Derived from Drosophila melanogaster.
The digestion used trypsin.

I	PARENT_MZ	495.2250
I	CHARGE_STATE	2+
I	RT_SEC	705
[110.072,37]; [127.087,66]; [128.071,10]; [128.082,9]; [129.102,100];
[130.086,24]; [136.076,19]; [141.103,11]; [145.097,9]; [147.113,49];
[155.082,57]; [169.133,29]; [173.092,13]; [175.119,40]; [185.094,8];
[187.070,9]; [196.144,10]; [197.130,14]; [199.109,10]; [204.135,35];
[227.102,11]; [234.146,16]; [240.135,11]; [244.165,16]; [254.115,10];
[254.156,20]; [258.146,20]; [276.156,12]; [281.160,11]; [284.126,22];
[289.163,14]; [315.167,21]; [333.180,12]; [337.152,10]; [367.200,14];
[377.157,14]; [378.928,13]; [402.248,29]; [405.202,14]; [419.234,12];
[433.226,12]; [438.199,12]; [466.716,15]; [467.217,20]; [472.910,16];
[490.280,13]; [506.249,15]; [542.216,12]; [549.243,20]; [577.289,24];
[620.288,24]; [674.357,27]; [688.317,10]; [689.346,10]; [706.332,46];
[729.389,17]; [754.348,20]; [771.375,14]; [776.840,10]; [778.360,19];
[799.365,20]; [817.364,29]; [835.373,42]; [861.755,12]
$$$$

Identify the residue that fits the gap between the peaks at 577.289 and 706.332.
The step is 129.043; glutamate (E) has residue mass 129.043 and matches it.

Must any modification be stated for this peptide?
No, none to report.

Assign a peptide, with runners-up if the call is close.
GPEEATEEK - 99%

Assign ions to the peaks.
  127.087 a2
  129.102 y1-H2O
  130.086 y1-NH3
  147.113 y1
  155.082 b2
  258.146 y2-H2O
  276.156 y2
  284.126 b3
  405.202 y3
  466.716 y8^2+
  506.249 y4
  577.289 y5
  688.317 y6-H2O
  706.332 y6
  817.364 y7-H2O
  835.373 y7

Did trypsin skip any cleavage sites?
None were missed.

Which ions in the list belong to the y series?
y1, y2, y3, y4, y5, y6, y7 and y8.

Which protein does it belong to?
Centrosome-associated zinc finger protein Cp190 (Cp190, Q24478), residues 850 to 858.